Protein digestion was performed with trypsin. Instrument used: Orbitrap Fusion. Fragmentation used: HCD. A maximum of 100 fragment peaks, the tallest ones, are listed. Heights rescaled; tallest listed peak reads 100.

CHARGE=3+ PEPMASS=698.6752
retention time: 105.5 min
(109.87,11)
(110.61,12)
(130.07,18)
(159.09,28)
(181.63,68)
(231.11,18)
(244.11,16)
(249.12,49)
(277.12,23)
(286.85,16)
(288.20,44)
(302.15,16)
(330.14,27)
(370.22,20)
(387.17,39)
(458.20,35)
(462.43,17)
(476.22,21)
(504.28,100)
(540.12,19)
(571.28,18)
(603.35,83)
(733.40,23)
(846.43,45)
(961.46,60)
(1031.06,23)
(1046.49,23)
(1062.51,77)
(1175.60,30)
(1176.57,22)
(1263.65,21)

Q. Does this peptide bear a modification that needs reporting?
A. No reportable modification.

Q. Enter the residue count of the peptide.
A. 19 residues.

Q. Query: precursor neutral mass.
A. In daltons, 2093.004, from (m/z − 1.00728) × 3.

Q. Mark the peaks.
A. y4 at 504.28, y5 at 603.35, y9 at 1062.51, y8 at 961.46, a2 at 249.12, y7 at 846.43, y2 at 288.20, b4-H2O at 387.17, b5-H2O at 458.20, y10 at 1175.60, imm. W at 159.09, b3-H2O at 330.14, b2 at 277.12, b5 at 476.22, b6-H2O at 571.28, internal GW at 244.11

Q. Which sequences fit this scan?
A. EFAGAIGWSLTDNEVSELR, firm, 99%

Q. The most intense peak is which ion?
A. Peak at m/z 504.28, assigned y4: the last 4 residues (SELR), charge 1+.

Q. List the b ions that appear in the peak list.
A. b2 and b5.

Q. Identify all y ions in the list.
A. y2, y4, y5, y7, y8, y9 and y10.

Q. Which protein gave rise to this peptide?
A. Uncharacterized oxidoreductase At1g06690, chloroplastic (At1g06690, Q94A68), residues 342 to 360 (not unique: other genes encoding it, 2).